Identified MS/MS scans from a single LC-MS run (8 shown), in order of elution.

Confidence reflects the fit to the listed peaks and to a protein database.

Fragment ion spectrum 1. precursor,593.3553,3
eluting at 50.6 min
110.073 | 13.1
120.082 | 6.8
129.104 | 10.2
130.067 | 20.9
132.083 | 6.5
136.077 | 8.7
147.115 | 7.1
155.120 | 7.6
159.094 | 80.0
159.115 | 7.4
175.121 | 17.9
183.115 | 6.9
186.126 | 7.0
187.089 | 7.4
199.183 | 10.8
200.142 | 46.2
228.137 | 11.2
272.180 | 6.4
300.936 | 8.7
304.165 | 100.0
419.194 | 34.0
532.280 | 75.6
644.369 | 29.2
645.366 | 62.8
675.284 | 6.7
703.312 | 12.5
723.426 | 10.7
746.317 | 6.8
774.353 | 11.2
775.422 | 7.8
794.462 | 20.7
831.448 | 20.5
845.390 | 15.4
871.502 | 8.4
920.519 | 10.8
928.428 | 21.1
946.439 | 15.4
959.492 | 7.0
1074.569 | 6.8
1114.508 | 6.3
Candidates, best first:
1. KGVNAPGVAINLPGITEK [90%]
PTMs: none
Monoisotopic mass: 1777.0098 Da
Matched intensity: 26%
Source protein: Pyruvate kinase (pyk, A0AB35G0F5)
Peaks accounted for: 129.104 -> y1-H2O, 147.115 -> y1, 186.126 -> b2, 228.137 -> GVA internal, 304.165 -> b7-NH3++, 644.369 -> y6, 723.426 -> b8, 794.462 -> b9, 871.502 -> y8

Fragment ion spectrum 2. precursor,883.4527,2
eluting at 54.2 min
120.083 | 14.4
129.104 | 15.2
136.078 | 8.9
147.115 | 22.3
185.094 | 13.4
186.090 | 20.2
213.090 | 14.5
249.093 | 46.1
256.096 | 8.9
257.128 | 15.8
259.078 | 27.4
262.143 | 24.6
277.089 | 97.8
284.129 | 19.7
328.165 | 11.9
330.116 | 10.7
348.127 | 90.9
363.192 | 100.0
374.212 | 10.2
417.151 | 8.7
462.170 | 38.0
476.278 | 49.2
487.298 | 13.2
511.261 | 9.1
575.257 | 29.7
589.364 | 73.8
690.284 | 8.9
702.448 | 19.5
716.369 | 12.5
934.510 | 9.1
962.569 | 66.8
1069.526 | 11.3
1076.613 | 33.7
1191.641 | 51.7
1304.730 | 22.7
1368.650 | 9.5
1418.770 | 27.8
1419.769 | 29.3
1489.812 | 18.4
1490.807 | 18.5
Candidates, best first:
1. M(ox)EANLDNPYILITDK [99%]
PTMs: oxidation on M1
Monoisotopic mass: 1764.8604 Da
Matched intensity: 90%
Peaks accounted for: 129.104 -> y1-H2O, 136.078 -> Imm-Y, 147.115 -> y1, 186.090 -> AN internal, 213.090 -> b2-CH4SO, 249.093 -> a2, 259.078 -> b2-H2O, 262.143 -> y2, 277.089 -> b2, 284.129 -> b3-CH4SO, 330.116 -> b3-H2O, 348.127 -> b3, 363.192 -> y3, 374.212 -> PYI internal, 462.170 -> b4, 476.278 -> y4, 487.298 -> PYIL internal, 511.261 -> b5-CH4SO, 575.257 -> b5, 589.364 -> y5, 690.284 -> b6, 702.448 -> y6, 962.569 -> y8, 1076.613 -> y9, 1191.641 -> y10, 1304.730 -> y11, 1418.770 -> y12, 1419.769 -> y12 M+1, 1489.812 -> y13, 1490.807 -> y13 M+1

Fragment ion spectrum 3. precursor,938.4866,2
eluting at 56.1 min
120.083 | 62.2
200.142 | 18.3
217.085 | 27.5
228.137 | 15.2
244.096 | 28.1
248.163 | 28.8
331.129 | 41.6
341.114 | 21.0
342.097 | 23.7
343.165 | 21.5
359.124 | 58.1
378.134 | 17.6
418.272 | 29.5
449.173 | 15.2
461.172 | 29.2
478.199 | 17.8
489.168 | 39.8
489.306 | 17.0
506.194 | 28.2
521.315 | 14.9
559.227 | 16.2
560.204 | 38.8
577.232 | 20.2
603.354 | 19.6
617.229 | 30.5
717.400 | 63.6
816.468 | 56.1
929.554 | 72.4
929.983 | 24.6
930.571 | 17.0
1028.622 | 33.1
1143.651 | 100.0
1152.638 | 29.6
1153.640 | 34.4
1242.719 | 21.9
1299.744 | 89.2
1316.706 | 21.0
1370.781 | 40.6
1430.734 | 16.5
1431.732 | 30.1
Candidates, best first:
1. QDDFAGVDVLVNNAGITK [99%]
PTMs: none
Monoisotopic mass: 1874.9374 Da
Matched intensity: 82%
Peaks accounted for: 120.083 -> Imm-F, 228.137 -> AGV internal, 244.096 -> b2, 248.163 -> y2, 331.129 -> a3, 341.114 -> b3-H2O, 342.097 -> b3-NH3, 343.165 -> AGVD internal, 359.124 -> b3, 378.134 -> DDF internal, 418.272 -> y4, 449.173 -> DDFA internal, 478.199 -> a4, 489.168 -> b4-NH3, 489.306 -> y5, 506.194 -> b4, 559.227 -> b5-H2O, 560.204 -> b5-NH3, 577.232 -> b5, 603.354 -> y6, 617.229 -> b6-NH3, 717.400 -> y7, 816.468 -> y8, 929.554 -> y9, 929.983 -> precursor-NH3++, 1028.622 -> y10, 1143.651 -> y11, 1242.719 -> y12, 1299.744 -> y13, 1370.781 -> y14

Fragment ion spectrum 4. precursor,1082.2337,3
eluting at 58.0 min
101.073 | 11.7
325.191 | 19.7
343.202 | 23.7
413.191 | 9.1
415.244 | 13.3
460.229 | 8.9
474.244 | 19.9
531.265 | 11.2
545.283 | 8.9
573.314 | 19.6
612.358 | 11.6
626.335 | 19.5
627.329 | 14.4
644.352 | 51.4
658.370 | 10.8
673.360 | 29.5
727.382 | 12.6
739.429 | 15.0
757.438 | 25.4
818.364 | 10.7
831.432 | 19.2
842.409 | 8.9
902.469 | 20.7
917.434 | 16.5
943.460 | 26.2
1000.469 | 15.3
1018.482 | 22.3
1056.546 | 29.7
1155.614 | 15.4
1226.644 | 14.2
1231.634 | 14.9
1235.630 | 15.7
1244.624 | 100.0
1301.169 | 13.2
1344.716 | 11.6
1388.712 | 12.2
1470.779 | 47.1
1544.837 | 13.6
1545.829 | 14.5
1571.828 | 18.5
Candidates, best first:
1. LTQMVAIPTTSGTGSEVTPFAVITDDQTHVK [90%]
PTMs: none
Monoisotopic mass: 3243.6333 Da
Matched intensity: 70%
Source protein: Aldehyde-alcohol dehydrogenase (adhE, A0AB35G039)
Peaks accounted for: 101.073 -> Imm-Q, 325.191 -> b3-H2O, 343.202 -> b3, 415.244 -> MVAI internal, 460.229 -> TQMV internal, 474.244 -> b4, 573.314 -> b5, 612.358 -> y5, 626.335 -> b6-H2O, 627.329 -> b6-NH3, 644.352 -> b6, 727.382 -> y6, 739.429 -> b7-H2O, 757.438 -> b7, 842.409 -> y7, 943.460 -> y8, 1056.546 -> y9, 1155.614 -> y10, 1226.644 -> y11, 1235.630 -> y24-H2O++, 1244.624 -> y24++, 1301.169 -> y25++, 1470.779 -> y13, 1571.828 -> y14
Probable second peptide in the scan: TVTM(ox)GISLLDTIAGTPQETAK (2+, m/z 1082.08): 673.360 -> y6, 831.432 -> y8, 902.469 -> y9, 1231.634 -> y12, 1344.716 -> y13, 1544.837 -> y15

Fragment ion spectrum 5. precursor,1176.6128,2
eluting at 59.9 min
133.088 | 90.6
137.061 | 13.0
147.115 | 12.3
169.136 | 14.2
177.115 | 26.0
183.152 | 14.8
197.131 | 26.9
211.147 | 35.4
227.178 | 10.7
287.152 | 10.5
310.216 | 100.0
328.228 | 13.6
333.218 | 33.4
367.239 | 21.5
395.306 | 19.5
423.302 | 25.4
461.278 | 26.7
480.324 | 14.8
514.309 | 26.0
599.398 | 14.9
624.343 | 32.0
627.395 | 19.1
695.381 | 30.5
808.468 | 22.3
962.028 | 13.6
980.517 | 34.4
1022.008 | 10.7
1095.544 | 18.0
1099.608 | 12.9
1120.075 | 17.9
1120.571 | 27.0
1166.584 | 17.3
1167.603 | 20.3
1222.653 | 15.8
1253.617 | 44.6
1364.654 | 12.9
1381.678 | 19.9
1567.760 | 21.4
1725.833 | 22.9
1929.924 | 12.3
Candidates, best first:
1. IPVLGFGTWQSADGDIAYQSVK [99%]
PTMs: none
Monoisotopic mass: 2351.1798 Da
Matched intensity: 80%
Source protein: Aldo/keto reductase (C122C_1713, A0A9Q3SY42)
Peaks accounted for: 147.115 -> y1, 169.136 -> PV-CO internal, 183.152 -> a2, 197.131 -> PV internal, 211.147 -> b2, 310.216 -> b3, 333.218 -> y3, 367.239 -> PVLG internal, 395.306 -> a4, 423.302 -> b4, 461.278 -> y4, 480.324 -> b5, 514.309 -> PVLGF internal, 599.398 -> a6, 624.343 -> y5, 627.395 -> b6, 695.381 -> y6, 808.468 -> y7, 980.517 -> y9, 1022.008 -> y19++, 1095.544 -> y10, 1099.608 -> b10, 1120.075 -> y21++, 1120.571 -> y21++ M+1, 1166.584 -> y11, 1167.603 -> precursor-H2O++, 1253.617 -> y12, 1364.654 -> y13-NH3, 1381.678 -> y13, 1567.760 -> y14, 1725.833 -> y16, 1929.924 -> y18

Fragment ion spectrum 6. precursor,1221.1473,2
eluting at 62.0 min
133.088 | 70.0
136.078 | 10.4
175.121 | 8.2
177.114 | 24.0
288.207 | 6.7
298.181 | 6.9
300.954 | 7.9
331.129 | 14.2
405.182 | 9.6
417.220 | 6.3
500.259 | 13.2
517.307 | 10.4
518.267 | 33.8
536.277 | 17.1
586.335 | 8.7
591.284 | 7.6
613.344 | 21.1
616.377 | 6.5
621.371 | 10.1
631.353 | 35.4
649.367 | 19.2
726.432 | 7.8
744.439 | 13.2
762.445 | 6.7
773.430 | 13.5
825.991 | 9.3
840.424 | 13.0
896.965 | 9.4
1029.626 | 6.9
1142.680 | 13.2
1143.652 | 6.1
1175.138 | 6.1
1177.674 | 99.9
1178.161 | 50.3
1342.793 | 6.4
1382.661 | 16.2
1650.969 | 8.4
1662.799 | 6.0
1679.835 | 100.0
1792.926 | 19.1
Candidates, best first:
1. IGYTTILPSINNTNNNFFELR [90%]
PTMs: none
Monoisotopic mass: 2440.2387 Da
Matched intensity: 45%
Source protein: Small ribosomal subunit biogenesis GTPase RsgA (rsgA, A0A9Q3SWS1)
Peaks accounted for: 136.078 -> Imm-Y, 175.121 -> y1, 288.207 -> y2, 298.181 -> LPS internal, 417.220 -> b4-H2O, 518.267 -> b5-H2O, 536.277 -> b5, 621.371 -> a6, 631.353 -> b6-H2O, 649.367 -> b6, 744.439 -> b7-H2O, 762.445 -> b7, 840.424 -> y14++, 896.965 -> y15++, 1382.661 -> y11, 1662.799 -> y14-NH3, 1679.835 -> y14, 1792.926 -> y15

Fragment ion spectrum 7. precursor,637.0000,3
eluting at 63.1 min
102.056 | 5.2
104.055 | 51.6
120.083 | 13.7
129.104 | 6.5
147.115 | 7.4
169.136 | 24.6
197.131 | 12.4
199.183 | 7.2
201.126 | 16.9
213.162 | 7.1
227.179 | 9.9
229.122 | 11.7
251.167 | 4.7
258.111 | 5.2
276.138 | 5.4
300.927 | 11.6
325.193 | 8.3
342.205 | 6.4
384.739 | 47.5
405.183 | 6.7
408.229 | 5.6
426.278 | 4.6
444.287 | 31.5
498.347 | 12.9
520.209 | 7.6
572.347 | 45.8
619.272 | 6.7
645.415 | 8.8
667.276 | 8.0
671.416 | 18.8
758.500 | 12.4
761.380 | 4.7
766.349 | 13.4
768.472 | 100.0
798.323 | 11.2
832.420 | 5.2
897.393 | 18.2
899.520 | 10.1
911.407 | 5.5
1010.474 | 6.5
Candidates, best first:
1. VDFQEFMIMPVGAPTVK [99%]
PTMs: none
Monoisotopic mass: 1907.9525 Da
Matched intensity: 77%
Peaks accounted for: 102.056 -> Imm-E, 104.055 -> Imm-M, 120.083 -> Imm-F, 129.104 -> y1-H2O, 147.115 -> y1, 169.136 -> PV-CO internal, 197.131 -> PV internal, 201.126 -> TV internal, 258.111 -> QE internal, 276.138 -> FQ internal, 325.193 -> PVGA internal, 384.739 -> y8++, 405.183 -> FQE internal, 426.278 -> y4-H2O, 444.287 -> y4, 520.209 -> DFQE internal, 572.347 -> y6, 671.416 -> y7, 766.349 -> b6, 768.472 -> y8, 897.393 -> b7, 899.520 -> y9, 1010.474 -> b8

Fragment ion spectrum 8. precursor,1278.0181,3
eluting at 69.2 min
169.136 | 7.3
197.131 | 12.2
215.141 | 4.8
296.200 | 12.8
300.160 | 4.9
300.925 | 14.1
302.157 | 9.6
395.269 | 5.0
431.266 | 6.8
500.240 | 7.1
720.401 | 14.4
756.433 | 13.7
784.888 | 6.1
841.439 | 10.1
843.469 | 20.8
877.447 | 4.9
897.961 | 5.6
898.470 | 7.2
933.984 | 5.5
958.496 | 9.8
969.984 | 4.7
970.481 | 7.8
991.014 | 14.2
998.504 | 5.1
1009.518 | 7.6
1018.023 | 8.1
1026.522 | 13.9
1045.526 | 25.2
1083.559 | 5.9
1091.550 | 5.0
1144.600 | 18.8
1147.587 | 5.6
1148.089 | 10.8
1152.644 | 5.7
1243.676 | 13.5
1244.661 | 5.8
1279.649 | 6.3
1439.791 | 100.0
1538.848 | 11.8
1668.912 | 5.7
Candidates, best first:
1. GIMLTGGGALLHGM(ox)DQLLADALEVPVVVSDSPLDNVAK [85%]
PTMs: oxidation on M14
Monoisotopic mass: 3830.9798 Da
Matched intensity: 78%
Source protein: Cell shape-determining protein MreB (mreB, A0AB35G1H5)
Peaks accounted for: 169.136 -> VP-CO internal, 197.131 -> VP internal, 215.141 -> LT internal, 296.200 -> VPV internal, 300.160 -> LAD internal, 302.157 -> b3, 395.269 -> VPVV internal, 431.266 -> y4, 720.401 -> y14++, 756.433 -> y7, 784.888 -> b16++, 841.439 -> b17++, 843.469 -> y8, 958.496 -> y9, 991.014 -> b20++, 1018.023 -> b21-NH3++, 1026.522 -> b21++, 1045.526 -> y10, 1144.600 -> y11, 1147.587 -> b23++, 1148.089 -> b23++ M+1, 1243.676 -> y12, 1439.791 -> y14, 1538.848 -> y15

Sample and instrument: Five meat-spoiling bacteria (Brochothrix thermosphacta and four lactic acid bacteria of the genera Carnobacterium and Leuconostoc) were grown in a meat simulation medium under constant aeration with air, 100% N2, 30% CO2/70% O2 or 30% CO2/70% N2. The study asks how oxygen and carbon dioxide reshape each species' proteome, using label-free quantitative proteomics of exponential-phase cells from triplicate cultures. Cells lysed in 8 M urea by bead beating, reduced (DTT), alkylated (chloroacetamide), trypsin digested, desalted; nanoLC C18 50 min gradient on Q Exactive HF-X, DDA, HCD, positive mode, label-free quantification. Sample conditions: material: bacterial cells; medium: meat simulation medium; time: exponential growth phase. The sample was digested using trypsin. Acquisition details: instrument Q Exactive HF-X, fragmentation HCD.